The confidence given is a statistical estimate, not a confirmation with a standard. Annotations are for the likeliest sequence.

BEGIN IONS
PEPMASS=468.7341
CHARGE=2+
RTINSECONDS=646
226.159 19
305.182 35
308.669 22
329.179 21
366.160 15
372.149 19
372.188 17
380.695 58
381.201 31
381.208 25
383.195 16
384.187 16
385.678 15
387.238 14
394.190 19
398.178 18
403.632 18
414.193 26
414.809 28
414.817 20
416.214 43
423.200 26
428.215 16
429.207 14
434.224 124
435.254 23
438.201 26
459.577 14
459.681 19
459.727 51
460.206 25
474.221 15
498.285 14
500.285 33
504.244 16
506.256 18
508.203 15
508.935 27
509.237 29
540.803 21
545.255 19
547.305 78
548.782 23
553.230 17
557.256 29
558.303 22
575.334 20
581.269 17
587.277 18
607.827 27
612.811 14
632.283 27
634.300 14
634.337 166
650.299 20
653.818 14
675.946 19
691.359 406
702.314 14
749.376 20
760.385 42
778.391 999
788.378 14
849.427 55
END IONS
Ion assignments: y3+ at 305.182; y6-H2O++ at 308.669; b5-H2O+ at 372.149; y8-H2O++ at 380.695; y4-H2O+ at 416.214; y4+ at 434.224; parent-H2O++ at 459.727; y5+ at 547.305; b7+ at 632.283; y6+ at 634.337; y7+ at 691.359; y8-H2O+ at 760.385; y8+ at 778.391; y9+ at 849.427
Putative peptide: SASGSIESAK (99%)
Modified residues: none
Formula: C37H65N11O17
Theoretical neutral mass: 935.4560 Da
Error: -2.5 ppm
Explained intensity: 68%
Cleavages seen: 7 of 9
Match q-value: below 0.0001
Residues the ladder does not order: S8-K10

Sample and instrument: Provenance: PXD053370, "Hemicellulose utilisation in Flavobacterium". Sample: Flavobacterium sp. F52. Recorded for this sample: strain: DSM2064 (UW101); material: whole cells; medium: minimal A medium with glucose. The enzyme used for digestion was trypsin. Run on Orbitrap Fusion.